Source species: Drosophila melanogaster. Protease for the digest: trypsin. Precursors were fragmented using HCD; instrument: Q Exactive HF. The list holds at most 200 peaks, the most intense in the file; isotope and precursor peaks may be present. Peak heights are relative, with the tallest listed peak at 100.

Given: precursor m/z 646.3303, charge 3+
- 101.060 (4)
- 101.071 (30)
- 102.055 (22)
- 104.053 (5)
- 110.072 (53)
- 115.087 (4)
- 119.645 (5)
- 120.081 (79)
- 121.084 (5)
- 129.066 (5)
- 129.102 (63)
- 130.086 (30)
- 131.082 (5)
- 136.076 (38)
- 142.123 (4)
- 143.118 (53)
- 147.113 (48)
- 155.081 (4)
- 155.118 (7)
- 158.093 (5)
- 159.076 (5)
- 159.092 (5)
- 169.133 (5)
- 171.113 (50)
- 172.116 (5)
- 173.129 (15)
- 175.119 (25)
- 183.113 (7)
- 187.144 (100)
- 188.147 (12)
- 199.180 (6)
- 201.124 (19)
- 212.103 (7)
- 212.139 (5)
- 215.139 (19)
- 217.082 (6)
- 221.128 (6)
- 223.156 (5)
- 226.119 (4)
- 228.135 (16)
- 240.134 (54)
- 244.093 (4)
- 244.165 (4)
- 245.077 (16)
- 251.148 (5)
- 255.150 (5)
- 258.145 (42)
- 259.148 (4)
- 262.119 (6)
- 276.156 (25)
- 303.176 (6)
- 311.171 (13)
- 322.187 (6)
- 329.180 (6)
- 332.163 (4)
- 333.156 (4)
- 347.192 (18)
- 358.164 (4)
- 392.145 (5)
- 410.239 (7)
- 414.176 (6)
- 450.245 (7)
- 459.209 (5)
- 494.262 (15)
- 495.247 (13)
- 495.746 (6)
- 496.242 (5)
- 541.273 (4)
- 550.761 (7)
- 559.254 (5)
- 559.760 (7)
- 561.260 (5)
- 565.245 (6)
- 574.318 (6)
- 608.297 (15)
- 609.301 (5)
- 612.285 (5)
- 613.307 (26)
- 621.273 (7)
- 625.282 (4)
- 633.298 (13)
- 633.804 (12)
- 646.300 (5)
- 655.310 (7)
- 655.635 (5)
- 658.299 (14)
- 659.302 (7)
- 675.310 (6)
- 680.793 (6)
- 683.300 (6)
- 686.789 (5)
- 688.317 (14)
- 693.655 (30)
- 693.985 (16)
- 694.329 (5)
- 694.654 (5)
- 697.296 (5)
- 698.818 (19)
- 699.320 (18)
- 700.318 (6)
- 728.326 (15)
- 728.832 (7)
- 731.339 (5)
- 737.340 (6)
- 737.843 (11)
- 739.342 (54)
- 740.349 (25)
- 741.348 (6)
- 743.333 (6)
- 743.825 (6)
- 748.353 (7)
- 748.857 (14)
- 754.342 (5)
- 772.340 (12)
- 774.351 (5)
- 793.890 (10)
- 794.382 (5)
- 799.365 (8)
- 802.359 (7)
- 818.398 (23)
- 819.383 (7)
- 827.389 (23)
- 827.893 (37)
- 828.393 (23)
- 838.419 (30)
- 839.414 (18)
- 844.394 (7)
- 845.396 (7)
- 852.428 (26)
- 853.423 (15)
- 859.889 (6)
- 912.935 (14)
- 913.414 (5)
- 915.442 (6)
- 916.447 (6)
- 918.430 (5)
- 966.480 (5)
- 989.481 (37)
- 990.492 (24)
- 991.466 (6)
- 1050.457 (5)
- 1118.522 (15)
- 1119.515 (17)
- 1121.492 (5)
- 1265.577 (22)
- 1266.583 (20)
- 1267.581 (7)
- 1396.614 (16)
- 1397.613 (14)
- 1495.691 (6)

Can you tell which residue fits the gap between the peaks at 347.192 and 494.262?
It works out to 147.070, which fits phenylalanine (F) (residue mass 147.068).

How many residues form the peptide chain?
The peptide has 17 residues.

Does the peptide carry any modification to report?
The answer is no.

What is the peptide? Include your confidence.
LGIGTVMFEHIMNFAEK
Posterior probability: 99%
Other contenders: none

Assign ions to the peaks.
102.06 (Imm-E) | 104.05 (Imm-M) | 110.07 (Imm-H) | 120.08 (Imm-F) | 121.08 (Imm-F isotope) | 129.10 (y1-H2O) | 130.09 (y1-NH3) | 131.08 (GT-CO internal) | 143.12 (a2) | 147.11 (y1) | 159.08 (GT internal) | 171.11 (b2) | 172.12 (b2 isotope) | 173.13 (TV-CO internal) | 183.11 (TV-H2O internal) | 201.12 (TV internal) | 223.16 (HI-CO internal) | 228.14 (GIG internal) | 251.15 (HI internal) | 258.15 (y2-H2O) | 259.15 (y2-H2O isotope) | 262.12 (NF internal) | 276.16 (y2) | 329.18 (y3-H2O) | 332.16 (TVM internal) | 333.16 (NFA internal) | 347.19 (y3) | 414.18 (FEH internal) | 494.26 (y4) | 495.25 (y8 2+) | 495.75 (y8 2+ isotope) | 550.76 (y9-H2O 2+) | 559.76 (y9 2+) | 608.30 (y5) | 609.30 (y5 isotope) | 633.30 (y10 2+) | 633.80 (y10 2+ isotope) | 698.82 (y11 2+) | 699.32 (y11 2+ isotope) | 739.34 (y6) | 740.35 (y6 isotope) | 741.35 (y6 2nd isotope) | 748.35 (y12 2+) | 818.40 (y14-H2O 2+) | 827.39 (y14 2+) | 827.89 (y14 2+ isotope) | 828.39 (y14 2+ 2nd isotope) | 852.43 (y7) | 989.48 (y8) | 990.49 (y8 isotope) | 1118.52 (y9) | 1119.52 (y9 isotope) | 1265.58 (y10) | 1266.58 (y10 isotope) | 1267.58 (y10 2nd isotope) | 1396.61 (y11) | 1397.61 (y11 isotope) | 1495.69 (y12)

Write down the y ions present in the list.
y1, y2, y3, y4, y5, y6, y7, y8, y9, y10, y11, y12 and y14.